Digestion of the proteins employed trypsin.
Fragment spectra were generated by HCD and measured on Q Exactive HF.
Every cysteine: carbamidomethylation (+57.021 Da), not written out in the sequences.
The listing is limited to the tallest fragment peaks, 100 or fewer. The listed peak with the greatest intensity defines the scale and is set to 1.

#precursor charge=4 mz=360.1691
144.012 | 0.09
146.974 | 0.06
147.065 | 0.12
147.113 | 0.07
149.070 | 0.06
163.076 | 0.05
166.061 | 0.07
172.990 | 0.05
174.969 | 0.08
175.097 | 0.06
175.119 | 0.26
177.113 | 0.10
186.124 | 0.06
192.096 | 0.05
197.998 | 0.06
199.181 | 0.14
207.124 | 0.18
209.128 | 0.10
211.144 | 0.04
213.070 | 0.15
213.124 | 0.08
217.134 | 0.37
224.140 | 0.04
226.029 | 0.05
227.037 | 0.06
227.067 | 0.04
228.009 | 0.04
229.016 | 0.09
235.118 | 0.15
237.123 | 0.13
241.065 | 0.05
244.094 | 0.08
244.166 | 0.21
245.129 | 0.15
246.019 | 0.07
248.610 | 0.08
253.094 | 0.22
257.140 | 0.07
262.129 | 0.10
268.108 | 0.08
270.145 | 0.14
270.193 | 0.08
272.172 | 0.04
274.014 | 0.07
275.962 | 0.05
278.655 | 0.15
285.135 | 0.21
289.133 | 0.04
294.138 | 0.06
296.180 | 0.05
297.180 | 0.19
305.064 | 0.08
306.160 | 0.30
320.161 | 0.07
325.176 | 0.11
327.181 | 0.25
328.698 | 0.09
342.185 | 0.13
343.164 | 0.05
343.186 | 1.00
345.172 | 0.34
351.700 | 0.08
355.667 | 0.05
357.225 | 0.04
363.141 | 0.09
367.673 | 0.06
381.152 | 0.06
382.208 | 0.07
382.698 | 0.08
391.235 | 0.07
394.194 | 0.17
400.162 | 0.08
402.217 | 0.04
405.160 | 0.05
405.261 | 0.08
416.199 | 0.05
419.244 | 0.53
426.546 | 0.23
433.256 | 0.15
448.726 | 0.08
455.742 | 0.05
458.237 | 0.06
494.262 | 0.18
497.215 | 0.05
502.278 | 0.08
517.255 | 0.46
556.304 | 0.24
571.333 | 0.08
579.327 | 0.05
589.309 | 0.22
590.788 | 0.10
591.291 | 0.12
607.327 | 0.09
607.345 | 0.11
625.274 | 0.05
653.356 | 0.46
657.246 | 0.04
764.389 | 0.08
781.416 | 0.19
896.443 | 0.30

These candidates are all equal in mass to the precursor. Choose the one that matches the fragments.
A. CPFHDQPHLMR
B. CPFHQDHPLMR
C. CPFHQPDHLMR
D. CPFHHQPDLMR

A (CPFHDQPHLMR). Matches among the b and y ions: 17 for A, 13 for B, 13 for C and 11 for D.

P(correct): 0.99
Interpreted peaks: 419.244 [y3]; 517.255 [y8(2+)]; 653.356 [y5]; 345.172 [y8(3+)]; 306.160 [y2]; 896.443 [y7]; 175.119 [y1]; 327.181 [y5(2+)]; 556.304 [y4]; 426.546 [y10(3+)]; 781.416 [y6]; 394.194 [y9(3+)]; 278.655 [y4(2+)]; 270.145 [y4-NH3(2+)]; 591.291 [y9(2+) isotope]; 590.788 [y9(2+)]; 448.726 [y7(2+)]; 382.698 [y6-NH3(2+)]; 400.162 [int(FHD)]; 764.389 [y6-NH3]; 320.161 [y10(4+)]; 381.152 [int(HDQ)]; 497.215 [int(PFHD)]; 625.274 [int(PFHDQ)]; 405.160 [b3]; 355.667 [precursor-H2O(4+)]; 402.217 [y3-NH3]; 657.246 [b5]; 289.133 [y2-NH3]